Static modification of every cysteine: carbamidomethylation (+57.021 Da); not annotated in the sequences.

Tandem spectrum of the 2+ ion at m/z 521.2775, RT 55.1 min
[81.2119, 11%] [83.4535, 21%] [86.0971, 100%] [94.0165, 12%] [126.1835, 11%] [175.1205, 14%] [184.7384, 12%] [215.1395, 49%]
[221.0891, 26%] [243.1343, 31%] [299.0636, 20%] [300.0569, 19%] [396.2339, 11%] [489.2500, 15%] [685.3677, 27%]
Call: IENPVWQR (near certain)
PTMs: none | Chemical formula: C47H72N14O13 | Monoisotopic mass: 1040.5403 Da | Precursor mass error: +0.1 ppm | Bonds covered: 4 of 7 | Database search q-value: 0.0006 | Organism: Streptococcus pneumoniae | Order not shown by the fragments: I1-E2, P4-V5, W6-Q7
Annotated peaks: y1 +R = 175.1205 | y3 +WQ = 489.2500 | y5 +PV = 685.3677 | b2 +IE = 243.1343 | a2 = 215.1395 | L/I immonium = 86.0971

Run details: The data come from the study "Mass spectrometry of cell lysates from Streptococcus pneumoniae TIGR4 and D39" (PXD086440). Species in the dataset: Streptococcus pneumoniae TIGR4 and Streptococcus pneumoniae D39. Sample details: strain: TIGR4; genotype: wild type; material: cell lysate; extract: size-exclusion fractions 4-5, >10 kDa, SDS-PAGE band. Peptides were generated by digestion with trypsin. The spectra were recorded on Q Exactive HF.